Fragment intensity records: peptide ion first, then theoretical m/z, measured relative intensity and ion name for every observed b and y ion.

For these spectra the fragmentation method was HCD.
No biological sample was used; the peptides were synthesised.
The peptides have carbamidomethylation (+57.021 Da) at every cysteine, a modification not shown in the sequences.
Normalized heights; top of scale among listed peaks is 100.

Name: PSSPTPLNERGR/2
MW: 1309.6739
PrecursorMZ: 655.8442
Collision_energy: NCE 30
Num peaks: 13
175.119 12 y1
185.092 30 b2
232.140 14 y2
272.124 16 b3
388.242 48 y3
421.236 13 y7++
470.225 9 b5
520.286 100 y9++
563.802 83 y10++
607.318 42 y11++
841.464 36 y7
923.447 10 b9
1039.564 14 y9

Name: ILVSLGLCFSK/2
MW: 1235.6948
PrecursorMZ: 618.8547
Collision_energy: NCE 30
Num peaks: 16
147.113 5 y1
227.175 90 b2
234.145 4 y2
326.244 8 b3
381.213 7 y3
412.720 3 y7++
413.276 7 b4
456.236 1 y8++
526.360 1 b5
541.244 15 y4
654.328 9 y5
711.349 56 y6
824.433 25 y7
911.466 90 y8
1010.534 100 y9
1123.618 15 y10

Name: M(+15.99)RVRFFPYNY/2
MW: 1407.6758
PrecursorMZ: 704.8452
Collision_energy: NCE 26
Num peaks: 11
182.081 34 y1
296.124 52 y2
427.229 22 b6++
556.240 85 y4
559.313 11 b4
614.308 100 b9++
631.327 15 y9++
703.309 25 y5
850.377 14 y6
853.450 24 b6
1105.547 27 y8

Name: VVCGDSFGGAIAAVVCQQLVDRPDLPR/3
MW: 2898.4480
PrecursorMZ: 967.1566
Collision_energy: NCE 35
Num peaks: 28
175.119 17 y1
199.144 20 b2
272.172 17 y2
299.171 2 y5++
359.175 12 b3
377.222 10 y6++
385.256 100 y3
500.283 3 y4
531.223 4 b5
597.336 17 y5
668.870 2 y11++
748.886 5 y12++
753.437 35 y6
798.420 9 y13++
847.954 8 y14++
868.464 2 y7
883.473 14 y15++
918.991 35 y16++
967.532 17 y8
975.533 24 y17++
1011.052 11 y18++
1039.562 24 y19++
1068.073 78 y20++
1141.607 31 y21++
1185.123 32 y22++
1242.637 9 y23++
1271.148 30 y24++
1351.163 18 y25++

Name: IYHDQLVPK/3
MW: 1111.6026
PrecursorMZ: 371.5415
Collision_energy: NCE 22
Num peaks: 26
122.586 1 y2++
147.113 5 y1
172.121 1 y3++
207.610 1 b3++
228.663 1 y4++
244.166 53 y2
265.124 3 b4++
277.155 1 b2
292.692 1 y5++
329.153 3 b5++
343.234 10 y3
350.205 1 y6++
385.695 2 b6++
414.214 2 b3
418.735 17 y7++
435.229 1 b7++
456.318 4 y4
483.756 1 b8++
500.267 100 y8++
529.241 2 b4
584.377 2 y5
657.299 15 b5
699.404 9 y6
770.383 10 b6
836.462 1 y7
869.452 1 b7

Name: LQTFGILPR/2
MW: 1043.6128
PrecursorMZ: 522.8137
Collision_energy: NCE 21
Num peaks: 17
175.119 1 y1
242.150 62 b2
272.172 11 y2
343.198 14 b3
351.719 1 y6++
385.256 13 y3
402.242 2 y7++
466.272 7 y8++
490.266 3 b4
498.340 4 y4
547.287 2 b5
555.361 21 y5
660.372 4 b6
702.430 23 y6
773.456 3 b7
803.477 100 y7
931.536 1 y8

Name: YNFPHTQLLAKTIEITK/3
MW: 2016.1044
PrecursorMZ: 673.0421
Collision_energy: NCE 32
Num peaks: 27
147.113 17 y1
248.160 22 y2
278.114 100 b2
361.245 9 y3
416.761 5 y7++
425.182 9 b3
444.704 2 b7++
452.279 2 y8++
490.287 8 y4
508.821 2 y9++
603.371 8 y5
679.916 13 y12++
704.419 22 y6
748.446 27 y13++
796.972 72 y14++
832.514 12 y7
870.506 17 y15++
888.400 4 b7
903.551 18 y8
927.528 8 y16++
1001.484 7 b8
1016.635 9 y9
1114.568 5 b9
1129.719 5 y10
1185.605 4 b10
1257.778 4 y11
1358.825 8 y12

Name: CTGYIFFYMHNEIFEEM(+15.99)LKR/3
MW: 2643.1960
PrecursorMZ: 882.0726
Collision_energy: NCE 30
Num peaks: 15
175.119 45 y1
262.086 59 b2
319.107 44 b3
482.170 40 b4
595.254 22 b5
731.361 27 y11++
796.882 29 y12++
878.413 35 y13++
951.948 37 y14++
968.487 37 y7
1025.482 100 y15++
1082.024 66 y16++
1163.555 21 y17++
1192.066 51 y18++
1242.590 18 y19++

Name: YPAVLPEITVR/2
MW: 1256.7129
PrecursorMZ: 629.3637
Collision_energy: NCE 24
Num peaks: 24
175.119 2 y1
261.123 25 b2
274.187 1 y2
332.160 28 b3
357.711 4 y6++
375.235 2 y3
414.253 4 y7++
431.229 42 b4
463.787 1 y8++
488.319 3 y4
499.306 2 y9++
544.313 42 b5
547.832 87 y10++
617.362 2 y5
641.366 1 b6
714.414 100 y6
770.408 1 b7
827.499 49 y7
883.492 1 b8
926.567 16 y8
984.540 1 b9
997.604 26 y9
1083.609 1 b10
1094.657 2 y10

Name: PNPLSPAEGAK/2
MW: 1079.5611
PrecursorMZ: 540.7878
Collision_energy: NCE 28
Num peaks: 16
147.113 2 y1
212.103 87 b2
218.150 1 y2
275.171 3 y3
309.156 3 b3
330.172 1 y7++
404.214 1 y4
422.240 3 b4
435.240 41 y9++
492.261 14 y10++
509.272 2 b5
572.304 19 y6
659.336 24 y7
772.420 6 y8
869.473 100 y9
983.516 5 y10